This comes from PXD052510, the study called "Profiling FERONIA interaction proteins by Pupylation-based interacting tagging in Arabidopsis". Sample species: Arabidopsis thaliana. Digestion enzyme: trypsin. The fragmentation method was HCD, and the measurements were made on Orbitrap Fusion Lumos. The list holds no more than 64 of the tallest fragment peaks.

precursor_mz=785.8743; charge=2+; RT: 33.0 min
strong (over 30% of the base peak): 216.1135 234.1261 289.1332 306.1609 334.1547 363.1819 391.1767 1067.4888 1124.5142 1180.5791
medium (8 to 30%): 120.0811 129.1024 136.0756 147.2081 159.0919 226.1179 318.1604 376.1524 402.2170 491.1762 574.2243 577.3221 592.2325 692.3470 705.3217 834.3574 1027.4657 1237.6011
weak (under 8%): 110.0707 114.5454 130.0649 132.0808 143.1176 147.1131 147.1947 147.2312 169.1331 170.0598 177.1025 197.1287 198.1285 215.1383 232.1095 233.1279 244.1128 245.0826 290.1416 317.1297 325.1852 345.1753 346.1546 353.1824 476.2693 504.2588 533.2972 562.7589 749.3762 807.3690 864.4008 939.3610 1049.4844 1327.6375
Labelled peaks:
m/z 147.11: y1 +K
m/z 363.18: y3 +ES
m/z 476.27: y4 +L
m/z 577.32: y5 +T
m/z 692.35: y6 +D
m/z 864.40: y7 +D[Carbamidomethyl]
m/z 1027.47: y8 +Y
m/z 1124.51: y9 +P
m/z 562.76: y9^2+
m/z 1237.60: y10 +L
m/z 334.15: b2 +WF
m/z 129.10: y1-H2O
m/z 345.18: y3-H2O
m/z 346.15: y3-NH3
m/z 306.16: a2
m/z 120.08: immonium F
m/z 136.08: immonium Y
m/z 159.09: immonium W
Proposed peptide: WFLPYD[Carbamidomethyl]DTLESK (possible, 40%); alternatively [Carbamidomethyl]-WFLPYDDTLESK (unlikely, 35%); alternatively WFLPYDD[Carbamidomethyl]TLESK (unlikely, 5%)
The peaks do not settle the modification site.
Precursor neutral mass: 1569.734 Da